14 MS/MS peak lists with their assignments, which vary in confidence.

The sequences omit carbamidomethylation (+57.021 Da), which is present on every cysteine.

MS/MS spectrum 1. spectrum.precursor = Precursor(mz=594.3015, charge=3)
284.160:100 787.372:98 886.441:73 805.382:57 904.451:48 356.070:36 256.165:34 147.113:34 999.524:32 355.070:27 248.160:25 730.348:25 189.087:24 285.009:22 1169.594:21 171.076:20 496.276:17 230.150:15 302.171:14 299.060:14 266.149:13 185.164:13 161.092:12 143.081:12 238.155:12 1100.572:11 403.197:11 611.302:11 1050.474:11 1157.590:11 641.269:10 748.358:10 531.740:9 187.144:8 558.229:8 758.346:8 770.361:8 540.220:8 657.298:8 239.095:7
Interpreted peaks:
y(1) +K 147.113
y(6) 748.358
y(7) +G 805.382
y(7)^2 403.197
y(8) +V 904.451
y(6)-H2O 730.348
y(7)-H2O 787.372
y(8)-H2O 886.441
Candidate: TPLHEVAEVGDQNMLK, 75%

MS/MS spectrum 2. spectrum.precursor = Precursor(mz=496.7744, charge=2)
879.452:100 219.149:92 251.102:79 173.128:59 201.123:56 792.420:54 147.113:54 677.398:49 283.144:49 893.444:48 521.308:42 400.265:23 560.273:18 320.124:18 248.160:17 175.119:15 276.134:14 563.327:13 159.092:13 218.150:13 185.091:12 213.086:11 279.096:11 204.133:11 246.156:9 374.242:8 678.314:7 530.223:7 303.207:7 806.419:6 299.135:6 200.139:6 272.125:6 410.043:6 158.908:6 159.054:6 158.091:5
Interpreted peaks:
y(1) +K 147.113
y(3) +QV 374.242
y(4) +F 521.308
y(6) +GV 677.398
y(7) +D 792.420
y(8) +S 879.452
b(2) +IS 201.123
a(2) 173.128
int(DGV) 272.125
int(FQ) 276.134
Candidate: ISDGVFQVK, 95%

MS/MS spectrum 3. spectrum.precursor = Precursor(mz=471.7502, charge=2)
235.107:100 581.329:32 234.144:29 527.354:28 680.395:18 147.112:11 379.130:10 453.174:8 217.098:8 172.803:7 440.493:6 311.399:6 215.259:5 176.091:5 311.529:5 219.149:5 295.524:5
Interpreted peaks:
y(1) +K 147.112
y(2) +S 234.144
y(5) +SFI 581.329
y(6) +V 680.395
a(2) 235.107
Candidate: DFVSFISK, 85%

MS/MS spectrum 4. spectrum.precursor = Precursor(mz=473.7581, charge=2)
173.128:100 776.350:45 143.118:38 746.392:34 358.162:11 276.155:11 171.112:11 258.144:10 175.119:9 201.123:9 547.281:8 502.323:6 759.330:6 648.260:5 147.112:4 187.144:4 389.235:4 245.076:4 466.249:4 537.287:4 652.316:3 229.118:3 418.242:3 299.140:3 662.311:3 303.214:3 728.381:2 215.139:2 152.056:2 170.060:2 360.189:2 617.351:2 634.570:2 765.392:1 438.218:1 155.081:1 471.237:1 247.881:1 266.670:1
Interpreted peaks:
y(1) +K 147.112
y(2) +E 276.155
y(3) +I 389.235
y(4) +L 502.323
y(5) +D 617.351
y(6) +E 746.392
b(2) +SI 201.123
y(2)-H2O 258.144
y(6)-H2O 728.381
a(2) 173.128
int(DL) 229.118
int(ED) 245.076
int(IED) 358.162
Candidate: SIEDLIEK, 95%

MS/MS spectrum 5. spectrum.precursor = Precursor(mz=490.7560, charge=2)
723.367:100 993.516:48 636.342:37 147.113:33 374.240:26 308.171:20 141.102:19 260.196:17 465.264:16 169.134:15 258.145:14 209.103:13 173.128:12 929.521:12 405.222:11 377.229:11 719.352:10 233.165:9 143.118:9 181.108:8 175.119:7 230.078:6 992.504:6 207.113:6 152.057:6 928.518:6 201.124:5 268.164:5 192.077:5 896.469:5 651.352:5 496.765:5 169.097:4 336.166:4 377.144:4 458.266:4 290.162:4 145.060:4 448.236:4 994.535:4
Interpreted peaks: -
Candidate: not identified

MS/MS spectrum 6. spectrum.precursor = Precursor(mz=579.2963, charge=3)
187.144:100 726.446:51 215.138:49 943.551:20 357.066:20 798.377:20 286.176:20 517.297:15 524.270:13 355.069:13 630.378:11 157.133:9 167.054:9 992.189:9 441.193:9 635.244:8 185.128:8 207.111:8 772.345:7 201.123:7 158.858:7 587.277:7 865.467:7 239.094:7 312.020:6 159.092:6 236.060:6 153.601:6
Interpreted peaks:
y(4) 524.270
y(7) +DIL 865.467
b(6) 772.345
Candidate: EREELDVDILTFEK, 60%

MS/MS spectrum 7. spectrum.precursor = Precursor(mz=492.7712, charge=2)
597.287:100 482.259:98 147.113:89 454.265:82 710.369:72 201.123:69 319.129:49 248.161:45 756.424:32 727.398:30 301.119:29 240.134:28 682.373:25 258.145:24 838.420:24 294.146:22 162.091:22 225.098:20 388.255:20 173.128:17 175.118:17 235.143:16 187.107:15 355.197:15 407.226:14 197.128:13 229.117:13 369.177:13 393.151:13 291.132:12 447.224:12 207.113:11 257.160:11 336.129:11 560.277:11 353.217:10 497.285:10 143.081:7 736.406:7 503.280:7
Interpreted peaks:
y(1) +K 147.113
y(3) +QL 388.255
y(4) +D 503.280
b(3) +[-17.0265]-QEK 369.177
b(4) +L 482.259
b(5) +D 597.287
a(4) 454.265
Candidate: [-17.0265]-QEKLDQLK, 15%; else [-17.0265]-QEKLDLQK, 15%
The peaks leave doubt about the order of one residue pair.

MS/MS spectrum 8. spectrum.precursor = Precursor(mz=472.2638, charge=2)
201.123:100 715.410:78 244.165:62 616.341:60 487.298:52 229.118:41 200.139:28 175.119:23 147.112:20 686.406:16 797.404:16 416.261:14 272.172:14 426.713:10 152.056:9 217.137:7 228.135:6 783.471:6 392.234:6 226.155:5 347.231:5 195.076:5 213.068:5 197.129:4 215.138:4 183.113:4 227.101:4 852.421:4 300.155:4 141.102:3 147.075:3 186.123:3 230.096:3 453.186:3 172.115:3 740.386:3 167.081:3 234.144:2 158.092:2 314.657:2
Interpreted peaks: -
Candidate: no reliable match

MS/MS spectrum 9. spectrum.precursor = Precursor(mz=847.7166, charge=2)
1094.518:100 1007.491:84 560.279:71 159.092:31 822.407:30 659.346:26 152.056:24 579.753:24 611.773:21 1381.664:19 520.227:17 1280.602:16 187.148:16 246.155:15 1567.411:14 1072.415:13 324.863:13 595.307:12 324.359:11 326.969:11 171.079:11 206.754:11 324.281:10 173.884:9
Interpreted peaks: -
Candidate: unidentified

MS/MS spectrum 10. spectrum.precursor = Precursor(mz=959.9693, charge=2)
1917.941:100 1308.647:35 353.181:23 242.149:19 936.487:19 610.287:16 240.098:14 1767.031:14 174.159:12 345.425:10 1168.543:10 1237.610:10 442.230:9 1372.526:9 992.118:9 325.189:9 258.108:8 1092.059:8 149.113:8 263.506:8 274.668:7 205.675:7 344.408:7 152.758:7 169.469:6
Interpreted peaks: -
Candidate: unidentified

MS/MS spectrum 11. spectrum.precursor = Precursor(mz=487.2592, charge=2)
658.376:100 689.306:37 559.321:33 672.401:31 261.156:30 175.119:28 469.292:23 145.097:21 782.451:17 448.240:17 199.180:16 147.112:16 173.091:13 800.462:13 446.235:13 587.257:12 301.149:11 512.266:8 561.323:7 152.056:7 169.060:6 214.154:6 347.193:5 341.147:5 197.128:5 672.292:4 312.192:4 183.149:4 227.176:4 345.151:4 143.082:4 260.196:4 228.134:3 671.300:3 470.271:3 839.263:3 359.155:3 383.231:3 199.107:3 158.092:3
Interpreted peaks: -
Candidate: unidentified

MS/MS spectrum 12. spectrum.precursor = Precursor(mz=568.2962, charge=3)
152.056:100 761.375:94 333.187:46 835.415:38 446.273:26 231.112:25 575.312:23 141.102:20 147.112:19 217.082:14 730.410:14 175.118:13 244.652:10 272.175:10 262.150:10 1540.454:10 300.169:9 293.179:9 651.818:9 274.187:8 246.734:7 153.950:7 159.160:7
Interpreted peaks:
y(1) +R 175.118
y(2) +S 262.150
y(3) +A 333.187
y(4) +L 446.273
y(5) +E 575.312
y(7) +GE 761.375
int(SE) 217.082
Candidate: LAHPPPLSEGEELASR, 90%

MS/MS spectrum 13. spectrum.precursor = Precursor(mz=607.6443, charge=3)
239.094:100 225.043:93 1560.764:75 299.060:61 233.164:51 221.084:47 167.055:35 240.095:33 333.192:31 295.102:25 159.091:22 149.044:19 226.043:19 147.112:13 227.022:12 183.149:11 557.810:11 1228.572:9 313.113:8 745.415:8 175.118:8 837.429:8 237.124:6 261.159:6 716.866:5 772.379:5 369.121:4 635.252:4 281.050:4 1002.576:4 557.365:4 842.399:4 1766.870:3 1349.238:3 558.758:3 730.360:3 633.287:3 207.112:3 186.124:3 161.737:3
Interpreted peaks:
y(1) +K 147.112
y(2) +W 333.192
y(13) 1560.764
y(14)^2 +I 837.429
b(2) +FI 261.159
b(5) +EEN 633.287
y(13)-NH3^2 772.379
a(2) 233.164
imm W 159.091
Candidate: FIEENREALSEAVWK, 40%

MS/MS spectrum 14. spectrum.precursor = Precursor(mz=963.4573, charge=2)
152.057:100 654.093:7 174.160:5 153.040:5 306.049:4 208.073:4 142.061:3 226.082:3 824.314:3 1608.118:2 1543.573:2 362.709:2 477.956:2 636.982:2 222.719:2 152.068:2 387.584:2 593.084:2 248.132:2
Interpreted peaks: -
Candidate: unassigned

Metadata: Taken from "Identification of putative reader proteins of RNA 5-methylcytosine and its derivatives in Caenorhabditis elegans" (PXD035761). Sample species: Caenorhabditis elegans. Digestion of the proteins employed trypsin. Which instrument? Q Exactive. The peak lists were processed by MaxQuant, which moves fragments of known charge to their 1+ m/z.